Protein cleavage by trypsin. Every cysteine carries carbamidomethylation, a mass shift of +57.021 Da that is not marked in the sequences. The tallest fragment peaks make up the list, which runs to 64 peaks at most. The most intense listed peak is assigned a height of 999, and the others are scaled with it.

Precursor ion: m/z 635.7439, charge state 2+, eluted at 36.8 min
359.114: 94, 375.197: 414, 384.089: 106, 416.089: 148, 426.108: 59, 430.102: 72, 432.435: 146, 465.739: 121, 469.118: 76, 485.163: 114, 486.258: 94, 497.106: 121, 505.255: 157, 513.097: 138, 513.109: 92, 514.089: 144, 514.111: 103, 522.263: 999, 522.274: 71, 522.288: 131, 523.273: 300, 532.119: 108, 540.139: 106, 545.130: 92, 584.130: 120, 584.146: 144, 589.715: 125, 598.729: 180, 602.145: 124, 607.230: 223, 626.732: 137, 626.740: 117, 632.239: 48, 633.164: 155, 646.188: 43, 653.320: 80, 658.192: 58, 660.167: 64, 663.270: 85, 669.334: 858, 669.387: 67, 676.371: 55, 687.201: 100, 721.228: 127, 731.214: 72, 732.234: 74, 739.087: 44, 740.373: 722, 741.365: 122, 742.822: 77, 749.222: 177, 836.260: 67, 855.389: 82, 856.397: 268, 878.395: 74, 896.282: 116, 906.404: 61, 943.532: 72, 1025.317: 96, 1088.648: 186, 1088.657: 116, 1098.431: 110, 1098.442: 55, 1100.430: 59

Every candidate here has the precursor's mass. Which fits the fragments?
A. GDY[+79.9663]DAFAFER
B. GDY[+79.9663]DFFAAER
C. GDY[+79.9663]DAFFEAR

C, namely GDY[+79.9663]DAFFEAR. The b and y ions that match come to 9 for A, 7 for B and 12 for C.

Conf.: 99%
Annotated peaks:
y3: 375.197
b3: 416.089
int. Y[+79.9663]DA: 430.102
b4-H2O: 513.097
y4: 522.263
int. DY[+79.9663]DA: 545.130
b5-H2O: 584.146
y9-NH3^2+: 598.729
b5: 602.145
y9^2+: 607.230
prec-H2O^2+: 626.740
y5: 669.334
b6-H2O: 731.214
y6: 740.373
b6: 749.222
y7: 855.389
b7: 896.282
b8: 1025.317
y8: 1098.431